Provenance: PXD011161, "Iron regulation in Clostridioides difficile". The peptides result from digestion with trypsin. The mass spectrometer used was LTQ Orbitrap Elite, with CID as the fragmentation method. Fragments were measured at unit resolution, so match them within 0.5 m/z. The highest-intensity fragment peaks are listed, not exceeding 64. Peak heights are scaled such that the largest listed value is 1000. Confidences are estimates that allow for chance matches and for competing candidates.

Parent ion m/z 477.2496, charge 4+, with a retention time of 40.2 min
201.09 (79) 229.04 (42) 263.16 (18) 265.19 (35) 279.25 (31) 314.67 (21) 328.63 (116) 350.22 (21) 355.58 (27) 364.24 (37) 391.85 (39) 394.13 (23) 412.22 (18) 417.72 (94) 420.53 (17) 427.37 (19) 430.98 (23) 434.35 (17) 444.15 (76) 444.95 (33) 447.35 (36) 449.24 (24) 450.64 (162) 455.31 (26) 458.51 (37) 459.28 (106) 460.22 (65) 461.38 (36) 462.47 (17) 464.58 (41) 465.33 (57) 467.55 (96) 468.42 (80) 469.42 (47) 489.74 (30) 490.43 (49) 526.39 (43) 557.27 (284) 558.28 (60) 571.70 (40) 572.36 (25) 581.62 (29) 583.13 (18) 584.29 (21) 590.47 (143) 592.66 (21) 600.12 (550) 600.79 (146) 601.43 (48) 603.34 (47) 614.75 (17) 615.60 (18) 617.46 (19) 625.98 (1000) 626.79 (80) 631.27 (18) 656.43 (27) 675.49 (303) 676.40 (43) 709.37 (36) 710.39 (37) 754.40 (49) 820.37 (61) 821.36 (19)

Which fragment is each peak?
{"590.47": "y10++", "625.98": "y11++", "417.72": "y11+++", "675.49": "y12++", "450.64": "y12+++", "444.15": "b4", "557.27": "b5", "656.43": "b6", "328.63": "b6++", "709.37": "b7-H2O", "710.39": "b7-NH3", "558.28": "b5 iso1"}

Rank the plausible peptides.
KNSNIVAQNPFTSDSKR, 99%

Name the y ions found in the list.
y10, y11 and y12.

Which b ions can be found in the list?
b4, b5 and b6.

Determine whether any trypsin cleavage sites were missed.
Total missed: 2 (after K1 and K16).